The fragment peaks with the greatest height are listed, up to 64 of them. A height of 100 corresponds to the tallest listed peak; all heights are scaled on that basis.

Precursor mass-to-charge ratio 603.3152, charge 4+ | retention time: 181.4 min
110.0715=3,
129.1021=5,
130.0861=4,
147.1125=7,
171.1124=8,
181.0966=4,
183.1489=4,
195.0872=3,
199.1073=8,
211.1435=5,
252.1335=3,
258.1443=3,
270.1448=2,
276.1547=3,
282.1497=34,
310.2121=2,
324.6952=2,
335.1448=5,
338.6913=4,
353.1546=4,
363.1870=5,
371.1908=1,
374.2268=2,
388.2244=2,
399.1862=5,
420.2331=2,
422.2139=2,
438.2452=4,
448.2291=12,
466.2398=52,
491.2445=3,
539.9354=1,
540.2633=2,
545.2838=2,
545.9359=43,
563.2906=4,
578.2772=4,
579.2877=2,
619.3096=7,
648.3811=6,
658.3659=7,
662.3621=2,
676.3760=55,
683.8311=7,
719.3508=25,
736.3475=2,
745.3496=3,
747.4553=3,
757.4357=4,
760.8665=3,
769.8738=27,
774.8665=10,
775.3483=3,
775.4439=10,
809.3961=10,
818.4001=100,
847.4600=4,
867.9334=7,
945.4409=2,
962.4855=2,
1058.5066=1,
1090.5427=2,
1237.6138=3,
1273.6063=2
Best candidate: HGGTIPIVPTAEFQDRISGASEK - 99%
PTMs: none
Formula: C105H168N30O35
Theoretical neutral mass: 2409.2288 Da
Share of listed intensity explained: 93%
Backbone bonds with an ion: 18 of 22
What each peak is:
- H immonium, 110.0715
- y1-18, 129.1021
- y1-17, 130.0861
- y1, 147.1125
- PT-28 internal, 171.1124
- PT-18 internal, 181.0966
- IP-28 internal, 183.1489
- b2, 195.0872
- PT internal, 199.1073
- IP internal, 211.1435
- PTA-18 internal, 252.1335
- y2-18, 258.1443
- PTA internal, 270.1448
- y2, 276.1547
- b6^2, 282.1497
- PIV internal, 310.2121
- b4-18, 335.1448
- b7^2, 338.6913
- b4, 353.1546
- y3, 363.1870
- b8^2, 388.2244
- PTAE internal, 399.1862
- a5, 438.2452
- b5-18, 448.2291
- b5, 466.2398
- y5, 491.2445
- b6-18, 545.2838
- y15^3, 545.9359
- b6, 563.2906
- y6, 578.2772
- y11^2, 619.3096
- a7, 648.3811
- b7-18, 658.3659
- b7, 676.3760
- y12^2, 683.8311
- y13^2, 719.3508
- b8-18, 757.4357
- y14-18^2, 760.8665
- y14^2, 769.8738
- b8, 775.4439
- y15-18^2, 809.3961
- y15^2, 818.4001
- y8, 847.4600
- y16^2, 867.9334
- y9, 962.4855
- y10, 1090.5427
- y11, 1237.6138

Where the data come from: The analysed material came from Homo sapiens. The sample: material: colorectal tissue, microdissected cells (FFPE); clinical group: adenoma. Proteolysis was carried out with trypsin. Peptide fragmentation: HCD.